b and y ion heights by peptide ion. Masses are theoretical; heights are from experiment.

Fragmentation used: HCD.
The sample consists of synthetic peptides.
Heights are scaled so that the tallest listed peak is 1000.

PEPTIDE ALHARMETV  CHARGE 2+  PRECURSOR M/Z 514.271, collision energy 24
110.071|37 = H immonium
118.086|94 = y1
185.128|175 = b2
219.134|75 = y2
322.187|128 = b3
340.687|28 = b6++
393.224|19 = b4
405.208|92 = b7++
422.211|1000 = y7++
455.732|947 = b8++
478.753|94 = y8++
635.318|43 = y5
680.366|60 = b6
706.355|217 = y6
809.409|101 = b7
843.414|225 = y7
910.456|90 = b8

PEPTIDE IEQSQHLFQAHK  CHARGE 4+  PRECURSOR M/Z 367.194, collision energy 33
142.589|38 = y2++
147.113|617 = y1
243.134|250 = b2
284.172|1000 = y2
355.209|715 = y3
362.175|186 = b6++
365.861|41 = y9+++
371.193|38 = b3
372.214|38 = y6++
440.743|556 = y7++
483.267|319 = y4
548.288|174 = y9++
586.283|86 = b5
612.318|203 = y10++
630.336|946 = y5
660.328|58 = b11++
723.342|88 = b6
743.420|545 = y6
880.479|304 = y7

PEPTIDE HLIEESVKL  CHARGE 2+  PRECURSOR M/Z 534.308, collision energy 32
132.102|76 = y1
251.150|1000 = b2
260.197|680 = y2
359.265|30 = y3
364.234|287 = b3
446.297|71 = y4
468.761|43 = b8++
493.277|197 = b4
575.340|49 = y5
622.320|317 = b5
704.383|177 = y6
709.352|486 = b6
808.420|239 = b7
817.467|443 = y7
930.551|200 = y8

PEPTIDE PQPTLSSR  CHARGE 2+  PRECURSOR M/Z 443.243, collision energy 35
175.119|148 = y1
226.119|363 = b2
262.151|14 = y2
330.687|64 = y6++
349.183|60 = y3
462.267|53 = y4
563.315|62 = y5
660.367|1000 = y6
788.426|52 = y7